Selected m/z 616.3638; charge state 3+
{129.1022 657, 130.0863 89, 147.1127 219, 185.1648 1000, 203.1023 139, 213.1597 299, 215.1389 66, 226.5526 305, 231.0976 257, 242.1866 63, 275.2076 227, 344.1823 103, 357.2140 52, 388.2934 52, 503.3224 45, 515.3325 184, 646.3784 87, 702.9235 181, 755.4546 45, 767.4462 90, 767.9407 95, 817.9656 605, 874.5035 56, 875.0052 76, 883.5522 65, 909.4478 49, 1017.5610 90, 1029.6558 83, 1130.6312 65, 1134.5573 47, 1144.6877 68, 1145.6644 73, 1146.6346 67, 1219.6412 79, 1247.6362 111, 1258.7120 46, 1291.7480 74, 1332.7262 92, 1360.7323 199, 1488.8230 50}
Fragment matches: 129.1022 (y1-H2O) | 130.0863 (y1-NH3) | 147.1127 (y1) | 185.1648 (a2) | 203.1023 (int TE-CO) | 213.1597 (b2) | 215.1389 (int IT) | 231.0976 (int TE) | 242.1866 (int IK) | 275.2076 (y2) | 344.1823 (int ITE) | 388.2934 (y3) | 515.3325 (y9(2+)) | 646.3784 (y11(2+)) | 702.9235 (y12(2+)) | 767.4462 (y13(2+)) | 817.9656 (y14(2+)) | 874.5035 (y15(2+)) | 875.0052 (y15(2+) iso1) | 1029.6558 (y9) | 1144.6877 (y10) | 1291.7480 (y11)
Interpretation: VITELFDFRPGAIIKK
Probability correct: 0.99
Modified residues: none
Precursor error: -1.1 ppm
Share of listed intensity explained: 75%
Bonds covered: 10 of 15
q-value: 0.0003
Protein: S-adenosylmethionine synthase (metK, H9UAG0)
Position in protein: 340-355
Taxon: Fervidobacterium pennivorans
Neutral mass: 1846.070 Da
Residues the ladder does not order: F8-I13

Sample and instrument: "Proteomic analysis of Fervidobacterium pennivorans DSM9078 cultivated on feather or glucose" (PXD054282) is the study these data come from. The sample analysed here came from Fervidobacterium pennivorans DSM 9078. Recorded for this sample: strain: DSM 9078; genome: CP003260. Cleavage enzyme: trypsin. The data come from Orbitrap Exploris 480.